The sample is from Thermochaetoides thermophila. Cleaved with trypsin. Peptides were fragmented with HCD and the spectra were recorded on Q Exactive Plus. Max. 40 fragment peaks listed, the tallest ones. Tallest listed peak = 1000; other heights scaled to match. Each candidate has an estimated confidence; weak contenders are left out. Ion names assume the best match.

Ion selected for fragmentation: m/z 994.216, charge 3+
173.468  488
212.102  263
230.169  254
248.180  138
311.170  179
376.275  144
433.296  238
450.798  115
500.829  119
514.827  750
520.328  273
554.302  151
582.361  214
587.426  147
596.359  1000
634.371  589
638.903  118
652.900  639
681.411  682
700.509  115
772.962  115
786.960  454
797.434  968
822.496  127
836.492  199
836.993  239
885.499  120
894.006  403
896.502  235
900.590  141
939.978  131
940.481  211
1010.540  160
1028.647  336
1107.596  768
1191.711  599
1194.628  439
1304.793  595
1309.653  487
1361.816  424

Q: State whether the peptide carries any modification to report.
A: Modified: yes (a TMT 6/10/11-plex tag on the N-terminus, a TMT 6/10/11-plex tag on K1 and a TMT 6/10/11-plex tag on K21).

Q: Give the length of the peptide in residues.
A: Residues: 21.

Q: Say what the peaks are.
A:
ion	m/z
y1 +K[TMT6plex]	376.275
y2 +G	433.296
y3 +S	520.328
y4 +N	634.371
y5 +Y	797.434
y6 +V	896.502
y7 +N	1010.540
y8 +P	1107.596
y8++	554.302
y9 +S	1194.628
y10 +D	1309.653
b1 +[TMT6plex]-K[TMT6plex]	587.426
b2 +I	700.509
b4 +AE	900.590
b4++	450.798
b5 +Q	1028.647
b5++	514.827
b6 +Y	1191.711
b6++	596.359
b7 +L	1304.793
b7++	652.900
b8 +G	1361.816
b8++	681.411
b10++ +PN	786.960
b11++ +V	836.492
b12++ +D	894.006
b12-NH3++	885.499
internal PN	212.102
internal PNV	311.170
intact tag	230.169
b11++ isotope	836.993

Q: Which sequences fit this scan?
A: [TMT6plex]-K[TMT6plex]IAEQYLGPNVDSPNVYNSGK[TMT6plex] (99%)

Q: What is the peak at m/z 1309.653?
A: m/z 1309.653 is assigned as y10, that is, the last 10 residues (DSPNVYNSGK), charge 1+.

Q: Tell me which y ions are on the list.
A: y1, y2, y3, y4, y5, y6, y7, y8, y9 and y10.